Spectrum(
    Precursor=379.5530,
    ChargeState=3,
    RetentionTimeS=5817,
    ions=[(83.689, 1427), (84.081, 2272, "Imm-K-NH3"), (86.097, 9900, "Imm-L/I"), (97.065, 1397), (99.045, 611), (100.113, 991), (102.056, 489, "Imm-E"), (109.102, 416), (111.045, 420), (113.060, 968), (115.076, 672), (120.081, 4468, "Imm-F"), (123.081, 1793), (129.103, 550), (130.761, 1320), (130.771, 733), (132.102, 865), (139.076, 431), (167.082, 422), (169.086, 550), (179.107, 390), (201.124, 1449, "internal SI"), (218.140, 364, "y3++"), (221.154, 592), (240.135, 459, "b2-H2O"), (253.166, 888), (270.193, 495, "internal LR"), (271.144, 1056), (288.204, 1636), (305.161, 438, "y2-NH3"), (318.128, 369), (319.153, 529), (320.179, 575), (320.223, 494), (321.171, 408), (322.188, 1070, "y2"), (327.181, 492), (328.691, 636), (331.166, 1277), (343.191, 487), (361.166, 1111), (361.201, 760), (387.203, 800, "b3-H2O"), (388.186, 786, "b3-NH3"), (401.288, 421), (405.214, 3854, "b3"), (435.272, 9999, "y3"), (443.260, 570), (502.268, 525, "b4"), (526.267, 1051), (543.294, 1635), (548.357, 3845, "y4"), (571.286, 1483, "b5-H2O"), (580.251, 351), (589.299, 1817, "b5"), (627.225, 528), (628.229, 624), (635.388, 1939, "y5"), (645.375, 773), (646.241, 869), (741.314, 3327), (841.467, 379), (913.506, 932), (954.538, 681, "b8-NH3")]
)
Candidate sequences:
* KEFPSILRF [0.99]
Mods: none; Formula: C55H85N13O13; Error: -1.6 ppm; Backbone bonds with an ion: 5 of 8; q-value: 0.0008; Protein match: Myeloid differentiation primary response protein MyD88 (MYD88, Q99836); Observed mass: 1135.637 Da

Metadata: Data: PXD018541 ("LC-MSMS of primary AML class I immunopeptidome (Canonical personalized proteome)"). Taxonomy: Homo sapiens. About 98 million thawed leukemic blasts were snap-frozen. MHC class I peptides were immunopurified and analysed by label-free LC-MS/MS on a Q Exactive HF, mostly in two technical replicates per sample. Proteolytic digestion was not part of the sample preparation. Source instrument: Q Exactive HF.